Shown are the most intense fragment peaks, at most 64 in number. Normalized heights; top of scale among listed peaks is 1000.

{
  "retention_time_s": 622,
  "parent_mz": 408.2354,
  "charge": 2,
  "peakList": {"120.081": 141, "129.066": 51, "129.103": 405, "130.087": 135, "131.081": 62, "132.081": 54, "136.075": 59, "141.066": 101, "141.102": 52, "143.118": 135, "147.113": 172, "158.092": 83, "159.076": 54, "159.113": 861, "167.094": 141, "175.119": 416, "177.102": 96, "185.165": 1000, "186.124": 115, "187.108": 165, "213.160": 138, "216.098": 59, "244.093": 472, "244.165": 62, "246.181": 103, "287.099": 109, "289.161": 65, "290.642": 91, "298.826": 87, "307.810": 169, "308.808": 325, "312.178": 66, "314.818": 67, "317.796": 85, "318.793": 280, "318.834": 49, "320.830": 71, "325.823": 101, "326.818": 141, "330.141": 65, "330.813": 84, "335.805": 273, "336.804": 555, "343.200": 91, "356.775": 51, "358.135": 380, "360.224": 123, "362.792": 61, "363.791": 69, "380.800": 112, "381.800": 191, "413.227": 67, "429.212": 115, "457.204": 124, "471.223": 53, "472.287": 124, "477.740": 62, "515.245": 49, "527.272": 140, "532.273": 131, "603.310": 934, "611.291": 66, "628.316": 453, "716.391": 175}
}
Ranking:
* VIAD(cam)NVK, fairly confident, 90%
Mods: carbamidomethylation on D4
Elemental formula: C35H62N10O12
Precursor error: +1.7 ppm
Explained intensity: 35%
Order not shown by the fragments: none
Annotated peaks: 129.10 (y1-H2O) | 130.09 (y1-NH3) | 147.11 (y1) | 185.17 (a2) | 213.16 (b2) | 246.18 (y2) | 343.20 (y3-NH3) | 358.14 (internal AD(cam)N) | 360.22 (y3) | 457.20 (internal AD(cam)NV) | 471.22 (internal IAD(cam)N) | 515.25 (y4-NH3) | 532.27 (y4) | 603.31 (y5) | 716.39 (y6)

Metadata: Cleavage enzyme: trypsin. Instrument = Q Exactive HF; fragmentation = HCD.